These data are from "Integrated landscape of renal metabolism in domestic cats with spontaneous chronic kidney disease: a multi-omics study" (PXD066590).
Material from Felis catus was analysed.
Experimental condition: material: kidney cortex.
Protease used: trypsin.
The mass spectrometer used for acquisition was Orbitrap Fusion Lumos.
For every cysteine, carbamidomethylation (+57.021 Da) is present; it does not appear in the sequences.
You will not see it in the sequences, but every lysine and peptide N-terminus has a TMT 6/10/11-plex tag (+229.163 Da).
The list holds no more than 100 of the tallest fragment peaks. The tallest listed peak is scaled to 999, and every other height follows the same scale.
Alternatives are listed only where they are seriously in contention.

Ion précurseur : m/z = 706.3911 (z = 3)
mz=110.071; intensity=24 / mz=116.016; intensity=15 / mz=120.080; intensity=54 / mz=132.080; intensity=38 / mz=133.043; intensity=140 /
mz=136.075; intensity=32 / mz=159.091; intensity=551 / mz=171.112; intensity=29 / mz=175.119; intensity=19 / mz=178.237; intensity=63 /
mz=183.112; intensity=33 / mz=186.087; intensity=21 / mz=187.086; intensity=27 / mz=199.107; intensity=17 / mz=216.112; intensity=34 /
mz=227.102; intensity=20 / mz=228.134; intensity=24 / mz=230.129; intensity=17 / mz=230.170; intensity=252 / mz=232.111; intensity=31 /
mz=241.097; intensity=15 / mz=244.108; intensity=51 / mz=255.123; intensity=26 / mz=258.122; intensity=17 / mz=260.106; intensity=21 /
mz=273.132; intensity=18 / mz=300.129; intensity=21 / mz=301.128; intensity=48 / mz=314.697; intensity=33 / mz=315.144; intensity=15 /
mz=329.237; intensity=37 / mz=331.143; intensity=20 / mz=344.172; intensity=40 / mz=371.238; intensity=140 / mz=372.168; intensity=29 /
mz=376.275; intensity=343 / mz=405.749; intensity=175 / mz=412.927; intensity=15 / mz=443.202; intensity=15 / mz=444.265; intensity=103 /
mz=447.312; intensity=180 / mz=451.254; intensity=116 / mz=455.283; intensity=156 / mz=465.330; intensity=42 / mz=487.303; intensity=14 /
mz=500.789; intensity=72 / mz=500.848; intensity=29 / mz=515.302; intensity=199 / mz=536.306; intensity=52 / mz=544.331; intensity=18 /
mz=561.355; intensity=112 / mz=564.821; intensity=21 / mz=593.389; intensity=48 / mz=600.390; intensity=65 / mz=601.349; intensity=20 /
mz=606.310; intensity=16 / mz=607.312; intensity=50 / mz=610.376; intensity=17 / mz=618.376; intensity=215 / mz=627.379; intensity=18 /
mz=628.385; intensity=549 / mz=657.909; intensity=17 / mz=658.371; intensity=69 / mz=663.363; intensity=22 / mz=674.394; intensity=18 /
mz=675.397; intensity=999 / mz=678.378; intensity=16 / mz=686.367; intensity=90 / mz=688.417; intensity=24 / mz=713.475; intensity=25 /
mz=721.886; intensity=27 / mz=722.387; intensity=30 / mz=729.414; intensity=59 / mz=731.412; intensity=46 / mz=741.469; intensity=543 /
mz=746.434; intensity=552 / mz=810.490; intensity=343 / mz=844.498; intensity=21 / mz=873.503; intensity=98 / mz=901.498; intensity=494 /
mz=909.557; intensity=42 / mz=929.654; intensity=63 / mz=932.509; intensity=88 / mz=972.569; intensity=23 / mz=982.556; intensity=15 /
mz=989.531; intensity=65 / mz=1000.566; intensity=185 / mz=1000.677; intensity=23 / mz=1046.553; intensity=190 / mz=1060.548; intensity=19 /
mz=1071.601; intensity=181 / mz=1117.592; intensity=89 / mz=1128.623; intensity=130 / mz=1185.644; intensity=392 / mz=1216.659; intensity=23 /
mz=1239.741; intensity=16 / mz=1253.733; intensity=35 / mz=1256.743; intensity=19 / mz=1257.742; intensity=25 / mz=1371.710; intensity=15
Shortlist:
1. VDAILCVAGGWAGGNAK - 99%
PTMs: only the fixed ones
Monoisotopic mass: 2116.1505 Da
Precursor error: +0.5 ppm
Explained intensity: 76%
From protein: Dihydropteridine reductase (QDPR, A0ABI7Z0V0)
Taxon: Felis catus
Residues the ladder does not order: none
Fragment assignments:
| m/z | ion |
|---|---|
| 675.397 | y5 |
| 746.434 | y6 |
| 159.091 | immonium W |
| 628.385 | b4 |
| 741.469 | b5 |
| 901.498 | b6 |
| 1185.644 | b10 |
| 376.275 | y1 |
| 230.170 | cleaved tag |
| 618.376 | y4 |
| 515.302 | b3 |
| 1046.553 | y9 |
| 1000.566 | b7 |
| 1071.601 | b8 |
| 447.312 | y2 |
| 133.043 | immonium C(cam) |
| 1128.623 | b9 |
| 561.355 | y3 |
| 444.265 | b2 |
| 873.503 | a6 |
| 1117.592 | y10 |
| 932.509 | y7 |
| 658.371 | y5-17 |
| 600.390 | a4 |
| 989.531 | y8 |
| 729.414 | y6-17 |
| 244.108 | internal GW |
| 301.128 | internal GGW |
| 329.237 | b1 |
| 216.112 | internal GW-28 |
| 232.111 | internal CV-28 |
| 171.112 | internal VA |
| 372.168 | internal AGGW |
| 713.475 | a5 |
| 228.134 | internal VAG |
| 1216.659 | y11 |
| 972.569 | a7 |
| 186.087 | internal NA |
| 260.106 | internal CV |
| 300.129 | internal AGGN |
| 331.143 | internal CVA |
| 601.349 | y4-17 |
| 544.331 | y3-17 |
| 258.122 | internal WA |
| 230.129 | internal WA-28 |
| 610.376 | b4-18 |
| 982.556 | b7-18 |
| 315.144 | internal GWA |
| 487.303 | a3 |